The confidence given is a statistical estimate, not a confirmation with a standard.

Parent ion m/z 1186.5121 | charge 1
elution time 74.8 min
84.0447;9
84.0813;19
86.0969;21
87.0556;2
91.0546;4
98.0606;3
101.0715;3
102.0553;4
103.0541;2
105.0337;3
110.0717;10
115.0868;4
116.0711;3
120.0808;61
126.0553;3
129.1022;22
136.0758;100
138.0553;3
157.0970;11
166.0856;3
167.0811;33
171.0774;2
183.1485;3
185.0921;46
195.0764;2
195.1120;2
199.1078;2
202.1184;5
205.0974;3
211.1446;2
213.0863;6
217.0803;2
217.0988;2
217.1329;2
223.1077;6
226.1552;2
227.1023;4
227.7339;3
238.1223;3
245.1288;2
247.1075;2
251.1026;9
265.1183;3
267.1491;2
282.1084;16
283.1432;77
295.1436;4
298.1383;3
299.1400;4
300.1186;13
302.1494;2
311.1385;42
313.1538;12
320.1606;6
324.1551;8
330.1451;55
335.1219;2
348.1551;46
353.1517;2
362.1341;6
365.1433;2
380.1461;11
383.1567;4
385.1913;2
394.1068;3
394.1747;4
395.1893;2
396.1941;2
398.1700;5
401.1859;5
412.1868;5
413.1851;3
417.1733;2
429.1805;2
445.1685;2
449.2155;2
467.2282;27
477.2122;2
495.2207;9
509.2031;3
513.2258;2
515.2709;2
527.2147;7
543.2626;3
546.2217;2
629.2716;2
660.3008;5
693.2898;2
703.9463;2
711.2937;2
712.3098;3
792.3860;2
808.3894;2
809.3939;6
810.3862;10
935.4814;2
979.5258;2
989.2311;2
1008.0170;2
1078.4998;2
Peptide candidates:
1) FYTDPSYFF - 0.99
Modifications: none | Elemental formula: C61H71N9O16 | Calculated mass: 1185.5019 Da | Precursor error: +2.5 ppm | Intensity explained: 54% | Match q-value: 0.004 | Neutral mass: 1185.505 Da | Order not fixed by the main ion series: F1-Y2, P5-S6
Peak identities: 120.0808 is imm F, 136.0758 is imm Y, 166.0856 is y1, 282.1084 is int. DPS-H2O, 283.1432 is a2, 295.1436 is y2-H2O, 300.1186 is int. DPS, 311.1385 is b2, 313.1538 is y2, 330.1451 is int. PSY-H2O, 348.1551 is int. PSY, 362.1341 is int. YTD-H2O, 380.1461 is int. YTD, 398.1700 is int. SYF, 412.1868 is b3, 495.2207 is int. PSYF, 509.2031 is b4-H2O, 527.2147 is b4, 660.3008 is y5, 693.2898 is b6-H2O, 711.2937 is b6

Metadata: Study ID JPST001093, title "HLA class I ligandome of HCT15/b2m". Organism(s): Homo sapiens. The peptides were measured without protease digestion. The measurements were made on Q Exactive.